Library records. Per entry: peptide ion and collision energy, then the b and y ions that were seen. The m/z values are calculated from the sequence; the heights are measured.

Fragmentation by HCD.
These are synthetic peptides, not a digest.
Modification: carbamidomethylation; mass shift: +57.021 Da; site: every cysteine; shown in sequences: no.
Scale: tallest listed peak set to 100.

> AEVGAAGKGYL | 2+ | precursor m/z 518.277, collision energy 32
132.102=8 [y1] 201.087=100 [b2]
295.165=2 [y2] 300.155=6 [b3]
357.177=4 [b4] 418.237=2 [y9^2]
428.214=2 [b5] 480.282=12 [y4]
499.251=1 [b6] 537.303=25 [y5]
608.340=29 [y6] 679.377=16 [y7]
736.399=69 [y8] 741.389=5 [b9]
835.467=25 [y9] 904.452=4 [b10]

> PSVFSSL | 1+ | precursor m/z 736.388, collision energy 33
185.092=57 [b2] 219.134=21 [y2]
284.160=100 [b3] 306.166=11 [y3]
431.229=30 [b4] 453.234=13 [y4]
518.261=7 [b5]

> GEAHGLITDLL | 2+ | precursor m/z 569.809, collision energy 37
132.102=53 [y1] 187.071=3 [b2]
245.186=22 [y2] 395.167=33 [b4]
447.719=3 [b9^2] 452.189=31 [b5]
565.273=81 [b6] 678.357=61 [b7]
779.405=10 [b8] 894.432=100 [b9]
1007.516=9 [b10]

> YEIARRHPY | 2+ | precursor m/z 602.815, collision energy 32
182.081=85 [y1] 279.134=77 [y2]
293.113=25 [b2] 395.222=7 [b6^2]
400.220=5 [y6^2] 406.197=8 [b3]
416.193=9 [y3] 456.762=47 [y7^2]
463.751=28 [b7^2] 512.278=7 [b8^2]
521.283=100 [y8^2] 572.294=12 [y4]
789.437=18 [b6]

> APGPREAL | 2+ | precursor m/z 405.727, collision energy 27
132.102=3 [y1] 169.097=6 [b2]
226.119=1 [b3] 304.661=3 [b6^2]
321.682=2 [y6^2] 340.180=2 [b7^2]
370.208=100 [y7^2] 585.336=6 [y5]
608.315=2 [b6] 642.357=38 [y6]
679.352=4 [b7] 739.410=8 [y7]

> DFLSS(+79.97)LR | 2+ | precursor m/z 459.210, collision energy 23
175.119=4 [y1] 263.103=69 [b2]
288.203=7 [y2] 328.162=13 [y5^2]
376.187=12 [b3] 401.697=6 [y6^2]
455.201=8 [y3] 463.219=2 [b4]
542.233=53 [y4] 655.317=100 [y5]

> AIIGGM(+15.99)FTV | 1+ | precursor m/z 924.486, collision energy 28
185.128=14 [b2] 219.134=5 [y2]
298.213=4 [b3] 355.234=5 [b4]
366.202=19 [y3] 412.255=22 [b5]
513.238=22 [y4] 559.291=92 [b6]
570.259=13 [y5] 627.281=32 [y6]
706.359=52 [b7] 740.365=100 [y7]
807.407=41 [b8] 853.449=7 [y8]

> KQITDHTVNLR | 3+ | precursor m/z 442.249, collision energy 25
175.119=12 [y1] 362.193=38 [b6^2]
370.214=31 [y6^2] 402.246=38 [y3]
412.717=25 [b7^2] 427.728=12 [y7^2]
478.251=31 [y8^2] 501.314=75 [y4]
534.793=94 [y9^2] 586.320=38 [b5]
598.823=75 [y10^2] 602.362=100 [y5]
723.378=6 [b6] 739.421=6 [y6]
955.496=19 [y8]

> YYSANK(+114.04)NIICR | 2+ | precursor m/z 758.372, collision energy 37
175.119=29 [y1] 327.134=25 [b2]
335.150=40 [y2] 414.166=6 [b3]
448.234=48 [y3] 459.253=4 [y6^2]
561.318=28 [y4] 675.361=73 [y5]
917.499=37 [y6] 1031.542=49 [y7]
1102.579=42 [y8] 1189.611=100 [y9]
1352.674=10 [y10]

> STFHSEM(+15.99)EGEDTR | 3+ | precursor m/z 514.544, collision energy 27
175.119=6 [y1] 189.087=26 [b2]
276.167=100 [y2] 289.132=3 [y5^2]
345.148=5 [b6^2] 391.194=33 [y3]
418.666=28 [b7^2] 427.171=9 [y7^2]
473.214=8 [b4] 483.187=16 [b8^2]
511.698=9 [b9^2] 520.236=37 [y4]
535.209=4 [y9^2] 560.246=6 [b5]
576.219=2 [b10^2] 577.258=92 [y5]
603.738=11 [y10^2] 677.272=65 [y11^2]
689.289=29 [b6] 706.300=43 [y6]
727.796=15 [y12^2] 836.324=24 [b7]
853.336=5 [y7] 965.367=9 [b8]
1022.388=5 [b9] 1069.410=9 [y9]

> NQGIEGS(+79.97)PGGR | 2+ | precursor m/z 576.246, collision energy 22
175.119=4 [y1] 243.109=72 [b2]
300.130=25 [b3] 386.215=29 [y4]
413.214=28 [b4] 519.224=17 [y10^2]
542.257=14 [b5] 553.213=6 [y5]
610.234=36 [y6] 739.277=56 [y7]
852.361=13 [y8] 909.383=100 [y9]